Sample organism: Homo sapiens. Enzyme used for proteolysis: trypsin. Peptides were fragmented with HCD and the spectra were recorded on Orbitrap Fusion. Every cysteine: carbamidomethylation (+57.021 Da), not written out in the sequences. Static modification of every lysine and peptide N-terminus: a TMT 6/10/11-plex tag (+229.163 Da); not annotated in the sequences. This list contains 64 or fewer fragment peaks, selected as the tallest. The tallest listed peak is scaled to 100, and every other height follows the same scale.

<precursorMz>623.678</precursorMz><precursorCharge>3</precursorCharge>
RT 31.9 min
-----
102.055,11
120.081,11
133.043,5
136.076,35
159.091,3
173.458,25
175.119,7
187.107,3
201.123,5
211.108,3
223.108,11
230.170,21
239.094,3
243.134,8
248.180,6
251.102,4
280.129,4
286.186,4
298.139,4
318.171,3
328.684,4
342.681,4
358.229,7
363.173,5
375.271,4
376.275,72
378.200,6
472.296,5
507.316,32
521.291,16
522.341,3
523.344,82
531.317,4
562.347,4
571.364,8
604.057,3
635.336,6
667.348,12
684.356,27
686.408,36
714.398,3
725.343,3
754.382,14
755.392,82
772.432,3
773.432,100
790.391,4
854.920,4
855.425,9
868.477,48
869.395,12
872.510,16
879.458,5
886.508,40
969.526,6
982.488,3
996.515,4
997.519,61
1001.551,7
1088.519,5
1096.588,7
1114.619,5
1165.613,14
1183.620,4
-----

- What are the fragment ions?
  - y1 +K, 376.275
- y2 +F, 523.344
- y3 +Y, 686.408
- y4 +S, 773.432
- y5 +V, 872.510
- y6 +E, 1001.551
- b1 +Q, 358.229
- b2 +Y, 521.291
- b3 +Y, 684.356
- b4 +A, 755.392
- b5 +L, 868.477
- b6 +E, 997.519
- b7 +V, 1096.588
- b8 +S, 1183.620
- b8-H2O, 1165.613
- a6, 969.526
- int VS, 187.107
- int SY-CO, 223.108
- int LE, 243.134
- int SY, 251.102
- imm. E, 102.055
- imm. F, 120.081
- imm. Y, 136.076
- intact tag, 230.170

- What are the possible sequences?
  - QYYALEVSYFK (99%)
Apparently also in the isolation window: EIVSDLIDSCMK, 3+, precursor 623.34. Ions: b2 472.296, y2 507.316, b3 571.364, y3 667.348, y4 754.382, b6 886.508, y6 982.488, b8 1114.619